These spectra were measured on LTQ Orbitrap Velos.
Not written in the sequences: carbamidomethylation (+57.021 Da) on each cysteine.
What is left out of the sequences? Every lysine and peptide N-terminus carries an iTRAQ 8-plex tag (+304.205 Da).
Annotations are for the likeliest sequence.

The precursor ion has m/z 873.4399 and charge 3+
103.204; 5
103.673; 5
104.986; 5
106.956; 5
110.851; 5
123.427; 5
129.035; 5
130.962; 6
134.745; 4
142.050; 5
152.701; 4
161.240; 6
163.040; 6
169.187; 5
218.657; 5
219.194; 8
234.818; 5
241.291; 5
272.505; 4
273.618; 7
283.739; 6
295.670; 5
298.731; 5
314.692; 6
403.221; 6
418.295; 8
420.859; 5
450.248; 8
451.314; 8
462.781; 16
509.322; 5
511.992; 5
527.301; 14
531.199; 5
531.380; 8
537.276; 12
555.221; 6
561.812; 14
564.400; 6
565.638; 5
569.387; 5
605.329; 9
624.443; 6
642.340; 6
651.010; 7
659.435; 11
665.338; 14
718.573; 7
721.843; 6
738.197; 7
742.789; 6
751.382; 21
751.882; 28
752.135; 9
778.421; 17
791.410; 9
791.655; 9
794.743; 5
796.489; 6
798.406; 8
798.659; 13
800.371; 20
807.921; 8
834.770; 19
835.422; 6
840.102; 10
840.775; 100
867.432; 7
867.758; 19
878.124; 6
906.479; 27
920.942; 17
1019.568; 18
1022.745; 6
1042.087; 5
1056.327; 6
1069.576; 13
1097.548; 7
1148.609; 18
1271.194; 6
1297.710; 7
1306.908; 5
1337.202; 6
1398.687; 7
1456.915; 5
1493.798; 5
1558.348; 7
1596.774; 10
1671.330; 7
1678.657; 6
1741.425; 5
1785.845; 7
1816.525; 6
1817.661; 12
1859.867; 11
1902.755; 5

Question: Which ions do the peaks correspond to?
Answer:
ion	m/z
y3 +FQR	450.248
y4 +S	537.276
y5 +Q	665.338
y6 +L	778.421
y7 +Q	906.479
y8 +I	1019.568
y9 +E	1148.609
y11 +SY	1398.687
b1 +L	418.295
b2 +I	531.380
b3 +Q	659.435
b4 +H	796.489
b5²⁺ +Q	462.781
b6²⁺ +E	527.301
b10²⁺	800.371
b12²⁺ +IQ	920.942
y13-H3PO4	1596.774
b7-H3PO4²⁺	561.812
b8-H3PO4²⁺	605.329
b10-H3PO4²⁺	751.382
b11-H3PO4²⁺	807.921
p-H3PO4³⁺	840.775
p-H2O³⁺	867.432
p-NH3³⁺	867.758
b10-H3PO4²⁺ M+1	751.882

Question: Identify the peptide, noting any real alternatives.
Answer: LIQHQES[+79.9663]SYEIQLQSFQR
Match confidence: fairly high

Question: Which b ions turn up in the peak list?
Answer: b1, b2, b3, b4, b5, b6, b10 and b12.

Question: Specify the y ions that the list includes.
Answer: y3, y4, y5, y6, y7, y8, y9 and y11.

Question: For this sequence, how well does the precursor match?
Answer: Expected m/z 873.4354; deviation +5.1 ppm.